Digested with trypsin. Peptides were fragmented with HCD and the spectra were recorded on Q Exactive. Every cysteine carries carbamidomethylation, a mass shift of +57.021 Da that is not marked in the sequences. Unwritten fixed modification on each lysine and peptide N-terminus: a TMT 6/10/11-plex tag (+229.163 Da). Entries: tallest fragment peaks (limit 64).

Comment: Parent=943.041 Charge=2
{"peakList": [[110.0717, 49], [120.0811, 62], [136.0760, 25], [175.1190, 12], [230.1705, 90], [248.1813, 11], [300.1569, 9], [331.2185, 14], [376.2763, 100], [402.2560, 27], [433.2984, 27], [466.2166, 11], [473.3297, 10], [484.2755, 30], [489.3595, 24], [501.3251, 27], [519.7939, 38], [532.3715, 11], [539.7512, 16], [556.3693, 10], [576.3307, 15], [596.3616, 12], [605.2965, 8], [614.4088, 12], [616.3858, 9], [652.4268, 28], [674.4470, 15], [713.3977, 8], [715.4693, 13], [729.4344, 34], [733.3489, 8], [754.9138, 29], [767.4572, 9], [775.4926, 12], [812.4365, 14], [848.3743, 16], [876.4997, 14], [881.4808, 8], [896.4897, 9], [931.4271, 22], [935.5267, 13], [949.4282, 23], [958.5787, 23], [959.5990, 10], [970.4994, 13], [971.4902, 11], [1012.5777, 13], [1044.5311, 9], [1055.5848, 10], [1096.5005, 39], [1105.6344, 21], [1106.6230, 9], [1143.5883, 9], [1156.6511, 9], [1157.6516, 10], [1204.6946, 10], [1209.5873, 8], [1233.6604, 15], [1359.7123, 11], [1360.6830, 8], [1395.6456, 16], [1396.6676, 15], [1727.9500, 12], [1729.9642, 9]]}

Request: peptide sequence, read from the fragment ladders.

In neutral form, the 2+ precursor at m/z 943.041 has a mass of 1884.067 Da.

y ions, from the C-terminus, starting at water plus a proton (19.018):
y1 376.2763: +357.2585 = K(+229.16)
y2 489.3595: +113.0832 = L/I
y3 652.4268: +163.0673 = Y
y4 767.4572: +115.0304 = D
y5 896.4897: +129.0325 = E
y7 1156.6511: +260.1614 = possibly F + L/I (order not shown)
Delta (MH+ - last y): 728.42 = residues not identified by this step

Reading the b ions from the N-terminus, with a proton (1.007) as the start:
b1 331.2185: +330.2112 = T with the terminal +229.16
b2 402.2560: +71.0375 = A
b3 501.3251: +99.0691 = V
b4 614.4088: +113.0837 = L/I
b5 729.4344: +115.0256 = D
b6 876.4997: +147.0653 = F
b? 1233.6604: +357.1607 = residues not identified by this step
End of the b ladder to MH+ - H2O: 633.40 = residues not identified by this step

Between the cleavages of b 876.4997 and y 896.4897, by the precursor mass: 113.09 = L/I

The sequence assigned to this spectrum is TAVLDFIEDYLK, and its computed mass is 1884.065 Da. The masses do not tell L from I, so that choice is not read from the ladders.

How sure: 99%
Fragment ions: 120.0811 -> imm(F); 136.0760 -> imm(Y); 230.1705 -> tag ion; 331.2185 -> b1; 376.2763 -> y1; 402.2560 -> b2; 473.3297 -> a3; 489.3595 -> y2; 501.3251 -> b3; 614.4088 -> b4; 652.4268 -> y3; 729.4344 -> b5; 767.4572 -> y4; 876.4997 -> b6; 896.4897 -> y5; 1156.6511 -> y7; 1157.6516 -> y7 isotope; 1233.6604 -> b9